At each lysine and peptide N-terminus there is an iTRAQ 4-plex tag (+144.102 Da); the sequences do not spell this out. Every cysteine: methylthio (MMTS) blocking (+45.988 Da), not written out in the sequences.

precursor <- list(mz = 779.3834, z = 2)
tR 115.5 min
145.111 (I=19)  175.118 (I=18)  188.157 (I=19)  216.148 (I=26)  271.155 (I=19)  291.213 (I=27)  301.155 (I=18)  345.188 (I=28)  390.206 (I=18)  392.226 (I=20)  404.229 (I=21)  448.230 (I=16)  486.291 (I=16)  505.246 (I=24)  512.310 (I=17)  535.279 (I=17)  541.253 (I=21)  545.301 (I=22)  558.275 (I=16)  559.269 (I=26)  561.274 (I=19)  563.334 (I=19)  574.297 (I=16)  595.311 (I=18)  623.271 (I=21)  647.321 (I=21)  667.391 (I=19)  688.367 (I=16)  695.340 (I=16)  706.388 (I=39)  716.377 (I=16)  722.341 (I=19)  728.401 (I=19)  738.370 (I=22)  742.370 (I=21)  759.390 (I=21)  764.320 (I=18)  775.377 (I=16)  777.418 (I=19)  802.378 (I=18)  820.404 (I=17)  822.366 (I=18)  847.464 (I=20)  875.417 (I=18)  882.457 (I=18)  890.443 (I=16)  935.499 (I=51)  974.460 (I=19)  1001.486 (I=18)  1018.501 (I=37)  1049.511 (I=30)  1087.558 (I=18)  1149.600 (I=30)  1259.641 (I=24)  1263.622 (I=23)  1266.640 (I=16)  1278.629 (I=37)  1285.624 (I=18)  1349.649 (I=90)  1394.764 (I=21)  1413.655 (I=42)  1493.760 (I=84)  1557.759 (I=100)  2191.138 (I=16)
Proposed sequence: AEMM[+15.9949]YWQGILR [uncertain, 50%] / AEM[+15.9949]MYWQGILR [uncertain, 40%]
Observed mass: 1556.752 Da
Peak identities (top candidate): 175.118 y1, 935.499 y7, 216.148 b1, 345.188 b2, 623.271 b4, 1278.629 y10-CH4SO, 448.230 a3, 1557.759 prec

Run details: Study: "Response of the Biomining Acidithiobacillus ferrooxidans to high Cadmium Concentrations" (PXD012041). Species of origin: Acidithiobacillus ferrooxidans ATCC 53993. The sample: strain: ATCC 53993; material: cells; itraq mix: control (114), adapted to 100 mM CdSO4 (115), 60 min shock in 75 mM CdSO4 (116). Proteolysis was carried out with trypsin. Mass spectrometer: TripleTOF 5600.